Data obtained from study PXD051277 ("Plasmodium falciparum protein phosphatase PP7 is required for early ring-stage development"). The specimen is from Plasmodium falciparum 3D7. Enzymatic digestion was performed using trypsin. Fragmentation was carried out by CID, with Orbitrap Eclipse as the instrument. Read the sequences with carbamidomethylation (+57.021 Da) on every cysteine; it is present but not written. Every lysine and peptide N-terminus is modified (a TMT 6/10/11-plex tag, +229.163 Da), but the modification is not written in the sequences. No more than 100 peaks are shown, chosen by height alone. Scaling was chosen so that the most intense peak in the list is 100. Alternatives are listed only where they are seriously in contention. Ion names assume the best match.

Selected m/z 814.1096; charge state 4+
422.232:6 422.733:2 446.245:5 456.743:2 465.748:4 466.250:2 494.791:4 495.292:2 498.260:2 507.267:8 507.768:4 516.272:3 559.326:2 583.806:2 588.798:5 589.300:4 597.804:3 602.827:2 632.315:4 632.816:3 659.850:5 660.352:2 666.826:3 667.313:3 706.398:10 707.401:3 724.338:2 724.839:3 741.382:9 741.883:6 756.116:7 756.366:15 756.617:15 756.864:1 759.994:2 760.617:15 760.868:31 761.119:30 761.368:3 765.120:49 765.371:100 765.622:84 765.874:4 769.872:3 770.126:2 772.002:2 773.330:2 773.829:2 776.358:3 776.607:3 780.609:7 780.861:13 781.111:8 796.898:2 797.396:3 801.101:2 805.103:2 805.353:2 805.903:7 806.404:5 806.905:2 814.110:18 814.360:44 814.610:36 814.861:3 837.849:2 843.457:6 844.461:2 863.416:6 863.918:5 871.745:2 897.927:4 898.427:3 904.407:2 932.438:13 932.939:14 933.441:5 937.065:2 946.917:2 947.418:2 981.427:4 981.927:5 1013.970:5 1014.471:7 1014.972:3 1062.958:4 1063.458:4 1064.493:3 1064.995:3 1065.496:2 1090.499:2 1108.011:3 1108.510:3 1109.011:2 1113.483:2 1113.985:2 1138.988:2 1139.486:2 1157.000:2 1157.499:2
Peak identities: 494.791 is y6^2+ | 602.827 is y8^2+ +SE | 659.850 is y9^2+ +N | 741.382 is y10^2+ +Y | 805.903 is y11^2+ +E | 863.416 is y12^2+ +D | 946.917 is y13^2+ +S(+79.97) | 446.245 is b2 +TD | 559.326 is b3 +L | 706.398 is b4 +F | 843.457 is b5 +H | 422.232 is b5^2+ | 465.748 is b6^2+ +S | 516.272 is b7^2+ +T | 597.804 is b8^2+ +Y | 796.898 is y11-H2O^2+ | 797.396 is y11-NH3^2+ | 897.927 is y13-H3PO4^2+ | 981.427 is y14-H3PO4^2+ | 1062.958 is y15-H3PO4^2+ | 1113.483 is y16-H3PO4^2+ | 1157.000 is y17-H3PO4^2+ | 456.743 is b6-H2O^2+ | 507.267 is b7-H2O^2+ | 588.798 is b8-H2O^2+ | 632.315 is b9-H3PO4^2+ | 773.330 is b11-H3PO4^2+ | 837.849 is b12-H3PO4^2+ | 814.110 is parent^4+ | 422.733 is b5^2+ 13C | 466.250 is b6^2+ 13C | 495.292 is y6^2+ 13C | 507.768 is b7-H2O^2+ 13C | 589.300 is b8-H2O^2+ 13C | 632.816 is b9-H3PO4^2+ 13C | 660.352 is y9^2+ 13C | 707.401 is b4 13C | 741.883 is y10^2+ 13C | 773.829 is b11-H3PO4^2+ 13C | 806.404 is y11^2+ 13C | 806.905 is y11^2+ 13C2 | 814.360 is parent^4+ 13C | 814.610 is parent^4+ 13C2 | 814.861 is parent^4+ 13C3 | 844.461 is b5 13C | 863.918 is y12^2+ 13C | 898.427 is y13-H3PO4^2+ 13C | 947.418 is y13^2+ 13C | 981.927 is y14-H3PO4^2+ 13C | 1063.458 is y15-H3PO4^2+ 13C | 1113.985 is y16-H3PO4^2+ 13C | 1157.499 is y17-H3PO4^2+ 13C
Rank 1: TDLFHSTYS(+79.97)S(+79.97)DEYNSEVQNDRK (strong, 85%); TDLFHST(+79.97)YSS(+79.97)DEYNSEVQNDRK (very weak, 5%); TDLFHS(+79.97)TYSS(+79.97)DEYNSEVQNDRK (very weak, 5%)
Too few site-determining ions to place the modification firmly.
Modifications: phosphorylation on S9 and phosphorylation on S10; Calculated mass: 3252.4055 Da; Mass error: +1.2 ppm; Matched intensity: 37%; Protein match: Transcription elongation factor SPT6, putative (PF3D7_1406200, Q8IM32); Precursor neutral mass: 3252.409 Da; Stretches of unproven order: T1-D2, S15-E16, V17-K22